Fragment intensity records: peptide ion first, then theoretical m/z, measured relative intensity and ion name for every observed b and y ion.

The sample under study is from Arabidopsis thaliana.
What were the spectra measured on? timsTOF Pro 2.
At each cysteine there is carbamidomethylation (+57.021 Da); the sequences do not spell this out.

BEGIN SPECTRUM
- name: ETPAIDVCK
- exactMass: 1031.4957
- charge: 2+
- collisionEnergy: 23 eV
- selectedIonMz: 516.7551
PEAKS
231.10 = 15 (b2); 307.14 = 34 (y2); 406.21 = 70 (y3);
512.27 = 35 (b5); 521.24 = 56 (y4); 634.32 = 58 (y5);
705.36 = 17 (y6); 802.41 = 100 (y7)
END SPECTRUM

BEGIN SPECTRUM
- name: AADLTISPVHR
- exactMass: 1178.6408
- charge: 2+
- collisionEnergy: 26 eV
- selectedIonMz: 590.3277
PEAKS
258.11 = 43 (b3); 312.18 = 35 (y2); 371.19 = 45 (b4);
472.24 = 33 (b5); 508.30 = 55 (y4); 585.32 = 22 (b6);
595.33 = 100 (y5); 708.42 = 39 (y6); 809.46 = 87 (y7);
922.55 = 7 (y8); 1037.57 = 24 (y9)
END SPECTRUM

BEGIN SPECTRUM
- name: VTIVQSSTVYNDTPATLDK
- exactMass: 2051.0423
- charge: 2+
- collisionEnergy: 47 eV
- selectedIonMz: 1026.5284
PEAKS
628.37 = 54 (b6); 644.36 = 100 (y6); 745.41 = 64 (y7);
816.45 = 29 (b8); 860.44 = 55 (y8); 915.51 = 39 (b9);
1137.54 = 39 (y10); 1337.66 = 14 (y12); 1424.69 = 57 (y13)
END SPECTRUM

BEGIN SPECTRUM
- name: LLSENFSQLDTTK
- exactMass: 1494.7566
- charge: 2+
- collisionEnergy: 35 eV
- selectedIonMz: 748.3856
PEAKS
314.21 = 100 (b3); 349.21 = 92 (y3); 464.24 = 42 (y4);
557.29 = 55 (b5); 704.36 = 53 (b6); 791.39 = 34 (b7);
792.41 = 64 (y7); 939.48 = 80 (y8); 1032.54 = 39 (b9);
1053.52 = 45 (y9); 1269.60 = 16 (y11)
END SPECTRUM

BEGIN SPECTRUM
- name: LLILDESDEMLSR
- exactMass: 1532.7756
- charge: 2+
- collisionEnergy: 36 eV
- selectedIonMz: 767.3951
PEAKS
227.18 = 64 (b2); 375.24 = 100 (y3); 453.34 = 25 (b4);
506.28 = 72 (y4); 750.35 = 51 (y6); 837.38 = 78 (y7);
966.42 = 21 (y8); 1081.45 = 64 (y9); 1194.53 = 10 (y10);
1307.61 = 37 (y11)
END SPECTRUM

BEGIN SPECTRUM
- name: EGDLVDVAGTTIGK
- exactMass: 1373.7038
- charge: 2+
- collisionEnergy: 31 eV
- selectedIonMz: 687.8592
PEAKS
302.10 = 60 (b3); 415.18 = 71 (b4); 418.27 = 34 (y4);
514.25 = 35 (b5); 519.31 = 23 (y5); 576.34 = 52 (y6);
629.28 = 71 (b6); 647.37 = 90 (y7); 728.35 = 69 (b7);
746.44 = 10 (y8); 799.38 = 65 (b8); 861.47 = 100 (y9);
960.54 = 61 (y10); 1073.62 = 74 (y11); 1245.67 = 39 (y13)
END SPECTRUM

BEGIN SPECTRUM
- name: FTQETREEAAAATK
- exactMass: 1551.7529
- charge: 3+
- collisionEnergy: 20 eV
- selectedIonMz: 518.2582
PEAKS
231.14 = 7 (y5^2); 390.23 = 53 (y4); 461.27 = 78 (y5);
532.31 = 47 (y6); 582.27 = 84 (b10^2); 588.80 = 100 (y11^2);
652.83 = 91 (y12^2); 653.31 = 17 (b12^2); 661.35 = 46 (y7);
703.35 = 55 (y13^2); 703.83 = 73 (b13^2)
END SPECTRUM

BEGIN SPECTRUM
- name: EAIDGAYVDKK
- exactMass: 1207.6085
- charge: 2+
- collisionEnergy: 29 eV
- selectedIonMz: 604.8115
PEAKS
275.21 = 73 (y2); 314.17 = 100 (b3); 429.20 = 49 (b4);
486.22 = 68 (b5); 489.30 = 37 (y4); 557.26 = 57 (b6);
652.37 = 37 (y5); 723.40 = 72 (y6); 780.43 = 89 (y7);
819.39 = 69 (b8); 895.45 = 72 (y8); 934.42 = 62 (b9);
1008.54 = 40 (y9); 1079.57 = 54 (y10)
END SPECTRUM

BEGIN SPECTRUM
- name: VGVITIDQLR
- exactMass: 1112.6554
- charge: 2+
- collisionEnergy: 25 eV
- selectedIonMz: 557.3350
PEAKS
256.17 = 32 (b3); 369.25 = 40 (b4); 416.26 = 35 (y3);
470.30 = 29 (b5); 531.29 = 22 (y4); 583.38 = 41 (b6);
644.37 = 70 (y5); 745.42 = 100 (y6); 858.50 = 72 (y7);
957.57 = 33 (y8); 1014.59 = 51 (y9)
END SPECTRUM